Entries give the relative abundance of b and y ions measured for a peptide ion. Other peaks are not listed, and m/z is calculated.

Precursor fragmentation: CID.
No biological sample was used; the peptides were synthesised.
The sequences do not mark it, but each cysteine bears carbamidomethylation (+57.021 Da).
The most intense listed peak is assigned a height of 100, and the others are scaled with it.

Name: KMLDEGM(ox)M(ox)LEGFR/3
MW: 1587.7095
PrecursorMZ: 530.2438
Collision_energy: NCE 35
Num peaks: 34
175.12 5 y1
187.12 1 b3²⁺
254.63 1 y4²⁺
260.14 9 b2
309.15 1 b5²⁺
311.17 7 y5²⁺
322.19 4 y2
337.66 1 b6²⁺
373.23 39 b3
379.21 73 y3
384.69 33 y6²⁺
411.18 14 b7²⁺
458.21 12 y7²⁺
484.70 63 b8²⁺
486.72 30 y8²⁺
488.25 18 b4
508.25 100 y4
541.24 27 b9²⁺
551.24 9 y9²⁺
605.76 54 b10²⁺
608.75 23 y10²⁺
617.30 15 b5
621.34 38 y5
634.27 5 b11²⁺
665.29 12 y11²⁺
674.32 9 b6
730.81 3 y12²⁺
768.37 20 y6
821.35 19 b7
915.41 1 y7
968.39 12 b8
972.43 1 y8
1081.47 2 b9
1267.54 1 b11

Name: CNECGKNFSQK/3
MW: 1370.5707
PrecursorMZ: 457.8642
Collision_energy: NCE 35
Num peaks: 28
147.11 13 y1
255.14 8 y4²⁺
275.08 30 b2
275.17 30 y2
312.16 13 y5²⁺
362.20 46 y3
375.14 13 b6²⁺
376.21 20 y6²⁺
404.12 23 b3
404.72 76 y7²⁺
432.16 41 b7²⁺
484.73 86 y8²⁺
509.27 37 y4
549.21 100 b9²⁺
549.26 100 y9²⁺
564.15 21 b4
606.28 87 y10²⁺
613.24 44 b10²⁺
621.18 28 b5
623.31 57 y5
749.27 9 b6
751.41 3 y6
808.43 2 y7
863.31 1 b7
968.46 1 y8
1010.38 1 b8
1097.41 1 b9
1097.50 1 y9

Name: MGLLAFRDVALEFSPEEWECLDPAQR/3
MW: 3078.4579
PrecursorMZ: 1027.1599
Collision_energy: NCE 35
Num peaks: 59
303.18 1 y2
350.19 1 y6²⁺
374.21 2 y3
395.23 2 b7²⁺
415.24 1 b4
430.21 2 y7²⁺
471.27 58 y4
486.27 2 b5
494.73 1 y8²⁺
502.27 2 b9²⁺
537.79 2 b10²⁺
586.29 27 y5
594.33 4 b11²⁺
633.34 3 b6
652.29 2 y10²⁺
658.86 4 b12²⁺
699.38 15 y6
716.81 2 y11²⁺
732.39 9 b13²⁺
765.34 35 y12²⁺
775.91 5 b14²⁺
789.44 5 b7
808.85 25 y13²⁺
824.43 5 b15²⁺
859.41 28 y7
882.39 14 y14²⁺
904.47 10 b8
946.91 16 y15²⁺
953.47 17 b17²⁺
988.45 29 y8
1003.45 24 y16²⁺
1003.54 24 b9
1038.97 3 y17²⁺
1046.51 8 b18²⁺
1074.58 20 b10
1088.50 6 y18²⁺
1111.04 24 b19²⁺
1146.02 2 y19²⁺
1174.53 22 y9
1187.66 29 b11
1191.05 11 b20²⁺
1224.07 6 y20²⁺
1297.60 5 y21²⁺
1303.57 13 y10
1305.11 100 b22²⁺
1316.70 26 b12
1389.15 11 b24²⁺
1389.66 11 y23²⁺
1432.62 3 y11
1446.21 1 y24²⁺
1453.18 11 b25²⁺
1463.77 25 b13
1529.67 27 y12
1550.80 29 b14
1616.70 15 y13
1763.77 2 y14
1776.90 6 b16
1892.81 2 y15
1905.94 4 b17

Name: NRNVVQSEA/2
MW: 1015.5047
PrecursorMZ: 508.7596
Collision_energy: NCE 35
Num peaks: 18
219.10 2 y2
271.15 2 b2
292.17 1 b5²⁺
306.13 15 y3
356.20 2 b6²⁺
385.19 1 b3
399.71 5 b7²⁺
434.19 18 y4
464.24 100 b8²⁺
484.26 9 b4
533.26 7 y5
583.33 26 b5
632.33 1 y6
711.39 31 b6
746.37 2 y7
798.42 7 b7
902.47 1 y8
927.46 1 b8

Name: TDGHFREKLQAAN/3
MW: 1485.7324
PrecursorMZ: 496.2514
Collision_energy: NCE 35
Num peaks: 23
204.10 1 y2
217.08 3 b2
274.10 1 b3
322.69 1 y6²⁺
357.67 1 b6²⁺
403.19 1 y4
411.16 1 b4
422.19 2 b7²⁺
465.26 3 y8²⁺
486.24 3 b8²⁺
516.28 1 y5
538.80 5 y9²⁺
542.78 1 b9²⁺
558.23 2 b5
606.81 3 b10²⁺
607.33 8 y10²⁺
635.84 16 y11²⁺
642.33 11 b11²⁺
644.37 1 y6
677.85 100 b12²⁺
693.35 19 y12²⁺
773.42 1 y7
843.37 1 b7

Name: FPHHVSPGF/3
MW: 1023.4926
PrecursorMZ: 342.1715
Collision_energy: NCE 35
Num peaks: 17
166.09 8 y1
223.11 1 y2
245.13 1 b2
260.13 1 b4²⁺
309.66 1 b5²⁺
320.16 1 y3
322.16 1 y6²⁺
353.18 1 b6²⁺
382.19 1 b3
390.69 1 y7²⁺
401.70 1 b7²⁺
430.21 100 b8²⁺
439.22 1 y8²⁺
506.26 1 y5
519.25 1 b4
618.31 1 b5
705.35 1 b6

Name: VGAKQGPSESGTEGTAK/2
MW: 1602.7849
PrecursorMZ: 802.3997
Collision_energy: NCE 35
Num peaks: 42
228.13 1 b3
319.20 1 y3
356.23 9 b4
363.20 1 b8²⁺
376.22 9 y4
440.21 1 y9²⁺
471.24 1 b10²⁺
483.72 1 y10²⁺
484.29 27 b5
505.26 4 y5
532.25 1 y11²⁺
541.31 11 b6
550.27 1 b12²⁺
606.31 3 y6
614.79 1 b13²⁺
624.79 2 y13²⁺
638.36 1 b7
643.30 1 b14²⁺
663.33 8 y7
688.84 29 y14²⁺
693.83 1 b15²⁺
724.35 18 y15²⁺
725.39 3 b8
729.35 4 b16²⁺
750.36 21 y8
752.87 8 y16²⁺
854.44 10 b9
879.41 5 y9
941.47 4 b10
966.44 3 y10
998.49 2 b11
1063.49 42 y11
1099.54 3 b12
1120.51 100 y12
1228.58 11 b13
1248.57 21 y13
1285.60 2 b14
1376.67 1 y14
1386.65 4 b15
1447.70 1 y15
1457.69 3 b16
1504.72 1 y16

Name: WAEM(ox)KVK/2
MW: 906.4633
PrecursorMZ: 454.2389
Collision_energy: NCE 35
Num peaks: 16
147.11 21 y1
246.18 10 y2
258.12 46 b2
261.16 1 y4²⁺
325.68 4 y5²⁺
331.65 2 b5²⁺
361.20 6 y6²⁺
374.28 9 y3
381.19 4 b6²⁺
387.17 16 b3
521.31 25 y4
534.20 12 b4
650.35 100 y5
662.30 18 b5
721.39 54 y6
761.37 65 b6

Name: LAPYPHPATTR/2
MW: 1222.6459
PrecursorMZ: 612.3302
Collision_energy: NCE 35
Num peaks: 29
175.12 1 y1
185.13 1 b2
273.16 1 y5²⁺
276.17 1 y2
282.18 1 b3
340.18 1 b6²⁺
341.69 1 y6²⁺
377.21 1 y3
388.71 1 b7²⁺
390.21 16 y7²⁺
445.24 1 b4
448.25 1 y4
471.74 1 y8²⁺
474.75 1 b9²⁺
520.27 100 y9²⁺
525.27 1 b10²⁺
542.30 1 b5
545.30 7 y5
555.79 6 y10²⁺
679.36 2 b6
682.36 1 y6
776.41 1 b7
779.42 24 y7
847.45 1 b8
942.48 1 y8
948.49 1 b9
1039.53 3 y9
1049.54 1 b10
1110.57 1 y10